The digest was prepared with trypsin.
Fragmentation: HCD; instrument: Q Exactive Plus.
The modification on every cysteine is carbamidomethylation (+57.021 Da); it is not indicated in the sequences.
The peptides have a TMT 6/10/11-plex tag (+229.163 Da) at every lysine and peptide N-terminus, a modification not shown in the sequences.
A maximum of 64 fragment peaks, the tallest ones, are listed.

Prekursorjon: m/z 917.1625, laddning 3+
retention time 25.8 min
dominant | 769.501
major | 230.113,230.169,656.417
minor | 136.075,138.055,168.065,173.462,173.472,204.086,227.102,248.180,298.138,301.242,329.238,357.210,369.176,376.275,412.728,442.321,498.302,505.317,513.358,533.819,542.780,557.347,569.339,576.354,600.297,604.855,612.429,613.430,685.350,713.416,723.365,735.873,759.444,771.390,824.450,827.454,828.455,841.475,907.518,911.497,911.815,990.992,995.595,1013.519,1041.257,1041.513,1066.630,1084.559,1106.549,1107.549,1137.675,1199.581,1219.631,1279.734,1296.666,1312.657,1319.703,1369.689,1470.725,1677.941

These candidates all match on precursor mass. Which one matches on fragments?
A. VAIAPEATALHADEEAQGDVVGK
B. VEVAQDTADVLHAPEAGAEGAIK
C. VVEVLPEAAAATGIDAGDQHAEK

(C)
Per candidate, the matched b and y ions number 3 for A, 3 for B and 26 for C.

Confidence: 99%
Peaks accounted for:
  376.275 y1+
  505.317 y2+
  576.354 y3+
  713.416 y4+
  357.210 y4++
  841.475 y5+
  1013.519 y7+
  1084.559 y8+
  542.780 y8++
  1199.581 y9+
  600.297 y9++
  1312.657 y10+
  1369.689 y11+
  685.350 y11++
  1470.725 y12+
  735.873 y12++
  771.390 y13++
  990.992 y18++
  329.238 b1+
  557.347 b3+
  656.417 b4+
  769.501 b5+
  995.595 b7+
  1066.630 b8+
  1137.675 b9+
  1279.734 b11+
  824.450 y5-NH3+
  412.728 y5-NH3++
  301.242 a1+
  227.102 internal PE
  230.113 internal ATG
  298.138 internal PEA
  369.176 internal PEAA
  230.169 intact tag